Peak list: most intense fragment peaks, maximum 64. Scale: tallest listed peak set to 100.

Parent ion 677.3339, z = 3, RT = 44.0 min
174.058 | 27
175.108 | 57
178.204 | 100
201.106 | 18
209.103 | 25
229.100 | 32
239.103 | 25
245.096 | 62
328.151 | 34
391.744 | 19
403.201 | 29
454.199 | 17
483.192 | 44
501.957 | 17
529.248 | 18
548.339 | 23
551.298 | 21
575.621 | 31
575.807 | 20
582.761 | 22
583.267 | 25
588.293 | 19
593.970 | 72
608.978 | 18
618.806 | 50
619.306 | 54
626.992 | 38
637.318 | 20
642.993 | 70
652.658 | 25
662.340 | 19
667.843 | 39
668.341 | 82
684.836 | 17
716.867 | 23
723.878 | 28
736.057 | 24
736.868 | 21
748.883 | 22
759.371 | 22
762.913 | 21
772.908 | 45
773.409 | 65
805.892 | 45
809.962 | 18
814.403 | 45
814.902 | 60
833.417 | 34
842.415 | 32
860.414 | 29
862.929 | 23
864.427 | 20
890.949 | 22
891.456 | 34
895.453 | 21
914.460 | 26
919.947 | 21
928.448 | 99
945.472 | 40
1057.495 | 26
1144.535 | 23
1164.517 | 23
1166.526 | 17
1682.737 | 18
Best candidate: [Acetyl]-MEQKTVTLNSGHKMPMVG 99%
Monoisotopic mass: 2028.9795 Da
Precursor mass error: +0.2 ppm
Matched intensity: 28%
Backbone bonds with an ion: 9 of 17
Stretches of unproven order: E2-V6, N9-H12, V17-G18
Matched peaks:
175.108,y2
403.201,y4
662.340,y6
1057.495,y10
529.248,y10²⁺
174.058,b1
759.371,b6
860.414,b7
684.836,b12²⁺
748.883,b13²⁺
814.403,b14²⁺
862.929,b15²⁺
928.448,b16²⁺
842.415,b7-H2O
805.892,b14-NH3²⁺
919.947,b16-NH3²⁺
814.902,b14²⁺ 13C

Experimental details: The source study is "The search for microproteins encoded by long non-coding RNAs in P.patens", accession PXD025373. Sample: Physcomitrium patens. Sample conditions: material: gametophore; extract: endogenous peptides. Digestion protocol: none (no protease). Tandem mass spectra were obtained on Q Exactive HF by means of HCD fragmentation.